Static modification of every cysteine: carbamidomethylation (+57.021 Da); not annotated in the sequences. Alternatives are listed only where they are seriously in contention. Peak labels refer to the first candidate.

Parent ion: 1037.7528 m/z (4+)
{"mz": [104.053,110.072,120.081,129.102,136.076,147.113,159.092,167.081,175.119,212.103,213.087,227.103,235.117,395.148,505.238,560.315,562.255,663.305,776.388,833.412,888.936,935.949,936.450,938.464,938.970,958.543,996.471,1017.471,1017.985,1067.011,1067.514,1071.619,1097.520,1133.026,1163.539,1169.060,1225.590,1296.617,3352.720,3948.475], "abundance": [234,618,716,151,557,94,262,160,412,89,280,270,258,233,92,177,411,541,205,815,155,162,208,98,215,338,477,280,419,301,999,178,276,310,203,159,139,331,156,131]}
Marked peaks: b18 2+ isotope 1067.514, y8 833.412, imm. F 120.081, imm. H 110.072, imm. Y 136.076, y6 663.305, y9 996.471, y1 175.119, y5 562.255, y12 1296.617, b18 2+ 1067.011, b17 2+ 1017.471, y10 1097.520, PH internal 235.117, imm. M 104.053, b3 395.148, b16 2+ isotope 936.450, y7 776.388, b10-H2O 1163.539, b16 2+ 935.949, y11 1225.590, y4 505.238, NP internal 212.103
ID: CPHPLTFDVNNPLHLDYVMAAANLFAQTYGLTGSQDR isolated at M+1
P(correct): 85%
Mods: only the fixed ones
Calculated mass: 4145.9728 Da
Source protein: Ubiquitin-like modifier-activating enzyme 1 (UBA1, P22314)
Protein's organism: Homo sapiens
Precursor neutral mass: 4146.982 Da (M+1 peak)

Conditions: The sample was obtained from Homo sapiens. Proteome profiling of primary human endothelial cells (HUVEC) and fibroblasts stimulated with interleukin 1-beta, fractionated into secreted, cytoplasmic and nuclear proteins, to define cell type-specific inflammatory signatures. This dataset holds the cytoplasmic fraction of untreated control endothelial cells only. Recorded for this sample: strain: HUVEC (primary human umbilical vein endothelial cells); material: endothelial cells; extract: cytoplasmic protein fraction; treatment: untreated control; method: Q Exactive, data-dependent acquisition, label-free. The peptides come from proteins digested with trypsin. Fragmentation: HCD.